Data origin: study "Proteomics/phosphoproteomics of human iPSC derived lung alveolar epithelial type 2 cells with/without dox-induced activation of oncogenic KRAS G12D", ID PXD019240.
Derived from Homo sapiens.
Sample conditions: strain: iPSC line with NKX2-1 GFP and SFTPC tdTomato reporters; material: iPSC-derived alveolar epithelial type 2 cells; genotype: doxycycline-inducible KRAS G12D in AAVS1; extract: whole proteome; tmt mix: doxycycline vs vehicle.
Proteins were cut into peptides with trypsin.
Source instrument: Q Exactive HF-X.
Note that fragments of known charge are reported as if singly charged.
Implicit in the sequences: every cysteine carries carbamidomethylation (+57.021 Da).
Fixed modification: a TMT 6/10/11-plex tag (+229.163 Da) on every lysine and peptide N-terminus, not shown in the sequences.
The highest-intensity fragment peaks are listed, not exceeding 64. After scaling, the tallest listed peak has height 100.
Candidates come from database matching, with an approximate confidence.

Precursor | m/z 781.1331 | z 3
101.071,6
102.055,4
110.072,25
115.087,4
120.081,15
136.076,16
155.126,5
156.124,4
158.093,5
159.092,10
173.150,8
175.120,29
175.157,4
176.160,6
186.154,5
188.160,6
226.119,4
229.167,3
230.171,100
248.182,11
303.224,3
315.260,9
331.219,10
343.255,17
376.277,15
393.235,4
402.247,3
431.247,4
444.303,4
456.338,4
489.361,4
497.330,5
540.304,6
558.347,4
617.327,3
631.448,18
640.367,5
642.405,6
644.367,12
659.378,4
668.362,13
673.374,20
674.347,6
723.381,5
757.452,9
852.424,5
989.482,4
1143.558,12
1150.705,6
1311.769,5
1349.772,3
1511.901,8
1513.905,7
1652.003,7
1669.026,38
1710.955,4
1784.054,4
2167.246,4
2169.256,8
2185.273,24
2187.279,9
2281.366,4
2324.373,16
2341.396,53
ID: TLNN(+0.98)KFASFIDKVR - 98%
Formula: C99[13C]12H180N23[15N]3O28 | Calculated monoisotopic mass: 2340.3774 Da | Precursor mass error: +0.0 ppm | Matched intensity: 47% | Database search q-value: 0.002 | Observed mass: 2340.377 Da
Fragment ions: 120.081: imm(F) | 158.093: y1-17 | 175.120: y1 | 230.171: cleaved tag | 303.224: a1 | 331.219: b1 | 444.303: b2 | 558.347: b3 | 631.448: y3 | 659.378: b8-18^2 | 673.374: b4 | 1311.769: y9 | 1652.003: y10-17 | 1669.026: y10 | 1710.955: b11 | 1784.054: y11 | 2341.396: p